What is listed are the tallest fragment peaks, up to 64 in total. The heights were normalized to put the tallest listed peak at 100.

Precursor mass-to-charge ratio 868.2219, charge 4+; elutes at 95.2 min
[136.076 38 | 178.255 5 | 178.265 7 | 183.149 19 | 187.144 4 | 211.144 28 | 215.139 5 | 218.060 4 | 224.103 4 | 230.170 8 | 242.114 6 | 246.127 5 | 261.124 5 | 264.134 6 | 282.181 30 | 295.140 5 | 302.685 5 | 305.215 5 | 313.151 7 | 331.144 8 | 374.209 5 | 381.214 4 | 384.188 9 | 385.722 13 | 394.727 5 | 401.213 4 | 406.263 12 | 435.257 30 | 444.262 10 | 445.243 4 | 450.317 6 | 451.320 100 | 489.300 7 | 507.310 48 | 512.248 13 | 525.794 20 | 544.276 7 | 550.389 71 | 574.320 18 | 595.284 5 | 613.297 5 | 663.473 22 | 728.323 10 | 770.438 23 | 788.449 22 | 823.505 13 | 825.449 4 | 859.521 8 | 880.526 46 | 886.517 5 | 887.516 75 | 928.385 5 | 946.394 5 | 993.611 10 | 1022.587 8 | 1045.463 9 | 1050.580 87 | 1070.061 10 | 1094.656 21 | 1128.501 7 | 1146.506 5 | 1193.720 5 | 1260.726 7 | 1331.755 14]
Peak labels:
| m/z | ion |
|---|---|
| 451.32 | y1 |
| 550.39 | y2 |
| 663.47 | y3 |
| 823.51 | y4 |
| 880.53 | y5 |
| 993.61 | y6 |
| 1094.66 | y7 |
| 1193.72 | y8 |
| 1070.06 | y18++ |
| 406.26 | b1 |
| 507.31 | b2 |
| 788.45 | b5 |
| 887.52 | b6 |
| 1050.58 | b7 |
| 1260.73 | b9 |
| 1331.76 | b10 |
| 489.30 | b2-H2O |
| 770.44 | b5-H2O |
| 859.52 | a6 |
| 1022.59 | a7 |
| 183.15 | internal-PL-CO |
| 187.14 | internal-TL-CO |
| 211.14 | internal-PL |
| 215.14 | internal-TL |
| 218.06 | internal-GC(+57.02) |
| 224.10 | internal-PGS-H2O |
| 242.11 | internal-PGS |
| 261.12 | internal-YP |
| 282.18 | internal-PLA |
| 313.15 | internal-APGS |
| 331.14 | internal-LGC(+57.02) |
| 374.21 | internal-YPL |
| 381.21 | internal-PPSV |
| 384.19 | internal-PGSAA |
| 445.24 | internal-YPLA |
| 512.25 | internal-PGSAAQ |
| 544.28 | internal-PPSVY |
| 136.08 | Imm-Y |
| 305.22 | whole tag |
Best match: (+304.21)-TTPPSVYPLAPGSAAQTN(+0.98)SMVTLGC(+57.02)LVK(+304.21)
Probability correct: 60%
Close rivals: (+304.21)-TTPPSVYPLAPGSAAQ(+0.98)TNSMVTLGC(+57.02)LVK(+304.21) [25%]; something unlisted [15%]
Same sequence; the site is what is uncertain.
Neutral mass: 3468.858 Da

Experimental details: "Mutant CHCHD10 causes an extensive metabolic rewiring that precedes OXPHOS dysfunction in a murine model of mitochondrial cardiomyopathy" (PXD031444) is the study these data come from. Origin (species): Mus musculus. Recorded for this sample: material: heart. Digested with trypsin. Run on Orbitrap Fusion Lumos, fragmented with HCD.